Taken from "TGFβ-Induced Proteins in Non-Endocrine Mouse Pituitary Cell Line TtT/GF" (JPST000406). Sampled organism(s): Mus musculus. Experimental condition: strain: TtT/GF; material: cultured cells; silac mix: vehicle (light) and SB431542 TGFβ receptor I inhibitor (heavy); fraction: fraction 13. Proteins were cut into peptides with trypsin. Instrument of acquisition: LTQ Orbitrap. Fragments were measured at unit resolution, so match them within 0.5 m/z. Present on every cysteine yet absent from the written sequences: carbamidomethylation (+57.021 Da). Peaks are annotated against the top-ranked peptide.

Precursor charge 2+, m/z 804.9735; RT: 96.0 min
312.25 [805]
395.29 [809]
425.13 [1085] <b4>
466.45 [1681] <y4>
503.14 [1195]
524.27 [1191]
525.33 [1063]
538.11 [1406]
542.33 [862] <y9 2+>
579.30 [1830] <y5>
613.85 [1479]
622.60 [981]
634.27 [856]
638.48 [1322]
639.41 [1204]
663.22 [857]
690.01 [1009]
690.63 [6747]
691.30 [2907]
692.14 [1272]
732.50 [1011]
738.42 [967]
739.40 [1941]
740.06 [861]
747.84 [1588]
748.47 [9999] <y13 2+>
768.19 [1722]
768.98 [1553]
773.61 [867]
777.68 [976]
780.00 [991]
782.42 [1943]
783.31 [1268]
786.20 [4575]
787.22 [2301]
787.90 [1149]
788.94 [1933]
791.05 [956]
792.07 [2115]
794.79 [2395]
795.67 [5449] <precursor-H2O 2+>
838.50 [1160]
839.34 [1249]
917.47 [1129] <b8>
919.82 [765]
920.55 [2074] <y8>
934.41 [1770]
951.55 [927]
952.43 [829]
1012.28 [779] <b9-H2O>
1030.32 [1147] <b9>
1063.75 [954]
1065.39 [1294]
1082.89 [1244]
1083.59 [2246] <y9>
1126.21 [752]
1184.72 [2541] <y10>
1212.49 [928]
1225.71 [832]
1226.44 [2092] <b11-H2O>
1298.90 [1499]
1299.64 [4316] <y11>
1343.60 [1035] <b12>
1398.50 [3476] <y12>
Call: IPVDTYNNILTVLK[Label:13C(6)] (confidence 0.99)
PTMs: a heavy SILAC label on K14
Chemical formula: C68[13C]6H123N17O22
Monoisotopic mass: 1607.9230 Da
Precursor mass error: +5.9 ppm
Matched intensity: 37%
Bond coverage: 10 of 13
Source protein: Vacuolar protein sorting-associated protein 35 (Vps35, Q9EQH3)
Location: 404-417
Neutral mass: 1607.932 Da